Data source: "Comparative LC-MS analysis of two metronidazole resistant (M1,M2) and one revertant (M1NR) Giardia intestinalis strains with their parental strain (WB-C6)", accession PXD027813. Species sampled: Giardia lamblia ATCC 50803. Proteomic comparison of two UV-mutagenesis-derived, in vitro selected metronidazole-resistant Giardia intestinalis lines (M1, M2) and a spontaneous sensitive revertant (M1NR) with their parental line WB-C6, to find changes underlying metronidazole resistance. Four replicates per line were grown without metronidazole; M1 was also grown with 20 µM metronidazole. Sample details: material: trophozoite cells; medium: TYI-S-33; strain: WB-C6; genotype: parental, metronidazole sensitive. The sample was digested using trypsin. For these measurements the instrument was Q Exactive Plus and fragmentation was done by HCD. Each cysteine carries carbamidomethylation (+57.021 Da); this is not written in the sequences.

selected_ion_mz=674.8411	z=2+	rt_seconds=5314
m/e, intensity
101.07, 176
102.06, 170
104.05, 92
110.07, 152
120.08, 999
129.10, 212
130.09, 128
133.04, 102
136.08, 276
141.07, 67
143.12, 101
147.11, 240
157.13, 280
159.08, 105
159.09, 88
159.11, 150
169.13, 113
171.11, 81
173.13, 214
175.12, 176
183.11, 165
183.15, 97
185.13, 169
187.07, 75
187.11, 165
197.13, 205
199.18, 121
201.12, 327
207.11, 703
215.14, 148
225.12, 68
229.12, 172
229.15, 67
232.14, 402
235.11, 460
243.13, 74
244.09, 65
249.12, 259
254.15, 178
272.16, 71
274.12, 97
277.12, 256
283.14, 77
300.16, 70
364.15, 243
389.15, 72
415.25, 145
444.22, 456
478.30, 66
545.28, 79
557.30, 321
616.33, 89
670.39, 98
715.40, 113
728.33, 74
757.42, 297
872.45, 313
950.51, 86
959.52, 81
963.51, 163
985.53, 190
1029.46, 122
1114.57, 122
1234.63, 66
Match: SFELDSILPDGR
Confidence in the match: 0.99
Chemical formula: C59H93N15O21 | Precursor mass error: +0.4 ppm | Bonds covered: 9 of 11 | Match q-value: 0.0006 | Taxon: Giardia intestinalis | Residues whose order the peaks leave open: S1-F2, P9-D10
Fragment annotation: 102.06 [imm. E] | 120.08 [imm. F] | 173.13 [int SI-CO] | 175.12 [y1] | 183.11 [int SI-H2O] | 201.12 [int SI] | 207.11 [a2] | 215.14 [int EL-CO] | 225.12 [int EL-H2O] | 229.12 [int LD] | 232.14 [y2] | 235.11 [b2] | 243.13 [int EL] | 249.12 [int FE-CO] | 277.12 [int FE] | 364.15 [b3] | 444.22 [y4] | 557.30 [y5] | 670.39 [y6] | 757.42 [y7] | 872.45 [y8] | 985.53 [y9] | 1114.57 [y10]